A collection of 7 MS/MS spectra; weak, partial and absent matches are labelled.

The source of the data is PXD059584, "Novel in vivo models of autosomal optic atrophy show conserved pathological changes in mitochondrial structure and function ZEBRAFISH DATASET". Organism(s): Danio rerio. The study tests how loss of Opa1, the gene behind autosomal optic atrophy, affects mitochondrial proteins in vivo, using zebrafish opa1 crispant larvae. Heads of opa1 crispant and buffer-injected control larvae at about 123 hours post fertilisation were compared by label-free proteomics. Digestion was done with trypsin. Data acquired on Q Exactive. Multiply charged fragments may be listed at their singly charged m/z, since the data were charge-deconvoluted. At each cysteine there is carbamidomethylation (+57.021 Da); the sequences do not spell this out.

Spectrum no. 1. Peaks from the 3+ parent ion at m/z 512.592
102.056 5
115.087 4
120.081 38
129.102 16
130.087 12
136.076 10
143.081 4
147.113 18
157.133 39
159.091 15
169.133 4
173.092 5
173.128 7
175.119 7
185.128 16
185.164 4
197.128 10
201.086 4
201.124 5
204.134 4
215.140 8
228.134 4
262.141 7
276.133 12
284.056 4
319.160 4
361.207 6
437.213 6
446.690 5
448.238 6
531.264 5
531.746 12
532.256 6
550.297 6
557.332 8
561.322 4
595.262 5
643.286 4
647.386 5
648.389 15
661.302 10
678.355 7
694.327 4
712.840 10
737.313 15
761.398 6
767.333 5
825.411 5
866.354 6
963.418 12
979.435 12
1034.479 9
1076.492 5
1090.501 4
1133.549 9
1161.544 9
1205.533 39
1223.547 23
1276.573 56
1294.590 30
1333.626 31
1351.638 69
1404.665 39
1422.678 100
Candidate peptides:
1. IAGGLASELEPVVDK and a calcium ion in place of two protons (+37.947 Da), position not fixed by the fragments: strong, 90%
Peak labels: {"imm. E": 102.056, "y1-H2O": 129.102, "y1-NH3": 130.087, "y1": 147.113, "a2": 157.133, "internal-PV-CO": 169.133, "b2": 185.128, "internal-PV": 197.128, "internal-GGL": 228.134, "y2": 262.141, "y3": 361.207, "y5": 557.332, "b8": 737.313, "b10": 979.435, "b11": 1076.492, "y13-H2O": 1333.626, "y13": 1351.638, "y14-H2O": 1404.665, "y14": 1422.678}

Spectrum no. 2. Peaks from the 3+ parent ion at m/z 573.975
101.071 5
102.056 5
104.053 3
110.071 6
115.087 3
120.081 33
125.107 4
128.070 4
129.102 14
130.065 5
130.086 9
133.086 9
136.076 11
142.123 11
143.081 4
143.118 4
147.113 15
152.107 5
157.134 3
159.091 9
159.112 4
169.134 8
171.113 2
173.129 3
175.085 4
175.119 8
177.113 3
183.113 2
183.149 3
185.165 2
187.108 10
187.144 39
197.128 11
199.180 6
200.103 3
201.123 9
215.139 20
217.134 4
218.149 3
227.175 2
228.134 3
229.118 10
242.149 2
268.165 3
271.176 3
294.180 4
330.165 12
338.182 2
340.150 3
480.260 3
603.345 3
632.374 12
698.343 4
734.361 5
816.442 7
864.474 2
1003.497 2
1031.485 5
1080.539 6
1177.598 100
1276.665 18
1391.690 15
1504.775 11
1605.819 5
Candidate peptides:
1. LTLDVPSELRDWFK selected as M+1: very strong, 99%
Peak labels: {"imm. E": 102.056, "imm. F": 120.081, "y1-H2O": 129.102, "y1-NH3": 130.086, "y1": 147.113, "imm. W": 159.091, "a2": 187.144, "b2-H2O": 197.128, "internal-LD-CO": 201.123, "b2": 215.139, "internal-LD": 229.118, "y2": 294.180, "internal-TLD": 330.165, "y3": 480.260, "internal-PSELRD": 698.343, "y5-NH3": 734.361, "y6": 864.474, "y8": 1080.539, "y9": 1177.598, "y10": 1276.665, "y11": 1391.690, "y12": 1504.775, "y13": 1605.819}

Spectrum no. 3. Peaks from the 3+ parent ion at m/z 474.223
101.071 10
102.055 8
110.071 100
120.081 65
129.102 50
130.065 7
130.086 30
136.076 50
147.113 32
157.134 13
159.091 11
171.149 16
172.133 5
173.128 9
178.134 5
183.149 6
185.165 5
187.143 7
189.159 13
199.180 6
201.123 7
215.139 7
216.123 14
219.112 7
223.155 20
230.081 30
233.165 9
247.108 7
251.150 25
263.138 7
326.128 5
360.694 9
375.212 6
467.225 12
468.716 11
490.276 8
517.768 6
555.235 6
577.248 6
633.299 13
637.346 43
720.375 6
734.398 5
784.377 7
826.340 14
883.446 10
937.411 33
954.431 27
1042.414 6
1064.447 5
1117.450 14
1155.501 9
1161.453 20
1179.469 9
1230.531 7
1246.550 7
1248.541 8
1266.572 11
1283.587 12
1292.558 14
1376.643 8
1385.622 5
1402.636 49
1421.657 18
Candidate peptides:
1. HLTDLNWENLK with a calcium ion in place of two protons (+37.947 Da) (unlocalised): strong, 90%
Peak labels: {"imm. H": 110.071, "y1-H2O": 129.102, "y1-NH3": 130.086, "y1": 147.113, "imm. W": 159.091, "a2": 223.155, "b2": 251.150, "b4": 467.225, "y7-H2O^2+": 468.716, "y9-NH3^2+": 577.248, "y10-H2O^2+": 633.299, "y7-NH3": 937.411, "y7": 954.431, "b9": 1161.453, "y10-NH3": 1266.572, "y10": 1283.587}

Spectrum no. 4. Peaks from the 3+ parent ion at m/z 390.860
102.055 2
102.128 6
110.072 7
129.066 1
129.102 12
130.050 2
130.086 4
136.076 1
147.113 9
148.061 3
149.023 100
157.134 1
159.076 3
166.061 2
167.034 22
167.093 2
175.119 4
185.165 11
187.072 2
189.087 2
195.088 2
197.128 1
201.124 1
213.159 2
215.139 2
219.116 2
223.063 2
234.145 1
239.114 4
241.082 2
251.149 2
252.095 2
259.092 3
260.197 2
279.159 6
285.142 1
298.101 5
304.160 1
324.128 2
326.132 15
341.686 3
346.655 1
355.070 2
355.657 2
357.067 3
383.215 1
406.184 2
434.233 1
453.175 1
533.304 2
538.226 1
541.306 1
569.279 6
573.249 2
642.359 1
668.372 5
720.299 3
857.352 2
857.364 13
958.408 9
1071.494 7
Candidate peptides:
1. VITHGEEKEE: very strong, 99%
Peak labels: {"imm. E": 102.055, "imm. H": 110.072, "y1-H2O": 130.050, "y1": 148.061, "a2": 185.165, "b2": 213.159, "y2-H2O": 259.092, "y6": 720.299, "y7": 857.364, "y8": 958.408, "y9": 1071.494}

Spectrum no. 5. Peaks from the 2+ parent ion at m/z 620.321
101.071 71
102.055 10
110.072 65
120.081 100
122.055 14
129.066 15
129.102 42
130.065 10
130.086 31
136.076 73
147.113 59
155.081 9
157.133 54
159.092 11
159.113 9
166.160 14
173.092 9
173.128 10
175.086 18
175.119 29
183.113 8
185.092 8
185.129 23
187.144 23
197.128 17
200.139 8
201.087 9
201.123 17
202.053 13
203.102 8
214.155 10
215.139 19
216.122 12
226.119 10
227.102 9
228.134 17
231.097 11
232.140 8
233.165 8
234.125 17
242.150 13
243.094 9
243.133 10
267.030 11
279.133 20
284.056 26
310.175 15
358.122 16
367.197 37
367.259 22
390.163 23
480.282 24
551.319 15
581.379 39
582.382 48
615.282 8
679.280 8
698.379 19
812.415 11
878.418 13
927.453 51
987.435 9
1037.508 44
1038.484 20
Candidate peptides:
1. LAQN(+0.98)NFALGYK: strong, 85%
2. LAQNN(+0.98)FALGYK: very weak, 15%
Peak labels, taking the likeliest candidate: {"imm. Q": 101.071, "imm. F": 120.081, "y1-H2O": 129.102, "y1-NH3": 130.086, "imm. Y": 136.076, "y1": 147.113, "a2": 157.133, "b2": 185.129, "internal-ALG": 242.150, "y2": 310.175, "y3": 367.197, "y4": 480.282, "y5": 551.319, "y6": 698.379, "y8": 927.453, "y9-NH3": 1038.484}

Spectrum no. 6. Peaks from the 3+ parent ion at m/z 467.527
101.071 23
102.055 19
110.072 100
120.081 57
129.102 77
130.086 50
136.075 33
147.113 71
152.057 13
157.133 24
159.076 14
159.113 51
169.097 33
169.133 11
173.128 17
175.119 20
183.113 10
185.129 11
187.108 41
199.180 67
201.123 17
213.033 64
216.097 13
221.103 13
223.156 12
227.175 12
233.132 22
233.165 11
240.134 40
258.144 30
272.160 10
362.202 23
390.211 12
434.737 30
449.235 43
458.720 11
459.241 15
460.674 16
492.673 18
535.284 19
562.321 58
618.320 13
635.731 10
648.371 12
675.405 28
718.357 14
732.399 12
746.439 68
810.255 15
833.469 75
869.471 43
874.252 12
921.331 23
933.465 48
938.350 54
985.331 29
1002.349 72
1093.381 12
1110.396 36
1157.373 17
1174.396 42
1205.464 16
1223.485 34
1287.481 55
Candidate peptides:
1. ILGDPSADDM(+15.99)ANK plus a calcium ion in place of two protons (+37.947 Da), site not determined: very weak, 35%
2. other: moderate, 65%
Peak labels: {"y1-H2O": 129.102, "y1-NH3": 130.086, "y1": 147.113, "a2": 199.180, "b2": 227.175, "y9-H2O^2+": 492.673, "y12-NH3^2+": 635.731, "y9-CH4SO": 938.350, "y9-NH3": 985.331, "y9": 1002.349, "y11-CH4SO": 1110.396, "y11-NH3": 1157.373, "y11": 1174.396, "y12-CH4SO": 1223.485, "y12": 1287.481}

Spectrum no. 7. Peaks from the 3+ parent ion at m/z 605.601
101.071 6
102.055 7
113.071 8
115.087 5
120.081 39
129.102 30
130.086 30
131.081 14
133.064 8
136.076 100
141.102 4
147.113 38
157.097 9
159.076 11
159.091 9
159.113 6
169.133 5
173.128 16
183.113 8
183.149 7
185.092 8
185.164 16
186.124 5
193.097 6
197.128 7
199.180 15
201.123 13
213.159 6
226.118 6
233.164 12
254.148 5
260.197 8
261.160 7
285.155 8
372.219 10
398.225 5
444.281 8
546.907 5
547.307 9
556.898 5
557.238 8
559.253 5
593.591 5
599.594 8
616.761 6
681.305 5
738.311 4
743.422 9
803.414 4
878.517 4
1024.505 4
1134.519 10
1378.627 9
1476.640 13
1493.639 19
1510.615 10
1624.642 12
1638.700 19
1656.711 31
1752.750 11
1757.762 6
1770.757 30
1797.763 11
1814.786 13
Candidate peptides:
1. GTYDDYVEGLRVFDK with a calcium ion in place of two protons (+37.947 Da) (unlocalised): weak, 40%
2. other: weak, 60%
Peak labels: {"imm. E": 102.055, "imm. F": 120.081, "y1-H2O": 129.102, "y1-NH3": 130.086, "a2": 131.081, "imm. Y": 136.076, "y1": 147.113, "b2": 159.076, "precursor-H2O^3+": 599.594, "y11-NH3^2+": 681.305, "y11": 1378.627, "y12-NH3": 1476.640, "y12": 1493.639, "y13-H2O": 1638.700, "y13": 1656.711, "y14": 1757.762, "precursor": 1814.786}